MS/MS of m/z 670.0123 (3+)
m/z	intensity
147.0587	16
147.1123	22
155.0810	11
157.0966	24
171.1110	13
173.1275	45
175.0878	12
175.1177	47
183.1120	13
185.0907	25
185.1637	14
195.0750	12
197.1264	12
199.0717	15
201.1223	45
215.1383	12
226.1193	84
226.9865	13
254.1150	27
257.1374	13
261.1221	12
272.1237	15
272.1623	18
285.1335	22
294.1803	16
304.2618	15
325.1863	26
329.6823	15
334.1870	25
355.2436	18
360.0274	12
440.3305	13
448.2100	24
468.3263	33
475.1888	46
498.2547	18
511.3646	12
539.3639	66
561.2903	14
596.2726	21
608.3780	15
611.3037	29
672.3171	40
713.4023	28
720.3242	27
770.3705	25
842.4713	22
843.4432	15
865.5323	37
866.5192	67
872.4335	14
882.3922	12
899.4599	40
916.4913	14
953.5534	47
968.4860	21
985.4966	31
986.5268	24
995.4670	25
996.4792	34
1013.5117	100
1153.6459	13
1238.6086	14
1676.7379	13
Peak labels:
y4	475.1888
y7 +VPV	770.3705
y9 +PQ	995.4670
y9^2+	498.2547
b3 +RVV	355.2436
b4 +I	468.3263
b5 +A	539.3639
b6 +C[Propionamide]	713.4023
b7 +E	842.4713
b8 +G	899.4599
b9 +N	1013.5117
b11 +PQ	1238.6086
b9-17	996.4792
b11-17^2+	611.3037
a4	440.3305
a5	511.3646
internal PQV	325.1863
internal PVH	334.1870
Interpretation: RVVIAC[Propionamide]EGNPQVPVHFDG, highly likely, 90%
PTMs: propionamide on C6
Matched intensity: 35%
Backbone bonds with an ion: 9 of 17
Protein's organism: Homo sapiens
Measured neutral mass: 2007.015 Da
Order not fixed by the main ion series: R1-V3, P10-Q11, V12-V14, H15-G18

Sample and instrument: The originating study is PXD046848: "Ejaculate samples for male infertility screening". Source species: Homo sapiens. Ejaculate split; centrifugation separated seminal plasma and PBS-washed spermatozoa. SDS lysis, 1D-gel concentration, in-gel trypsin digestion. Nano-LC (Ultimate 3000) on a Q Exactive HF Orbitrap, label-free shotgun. Experimental condition: material: spermatozoa; clinical group: healthy normozoospermic fertile. For digestion, trypsin was used. The data come from Q Exactive HF.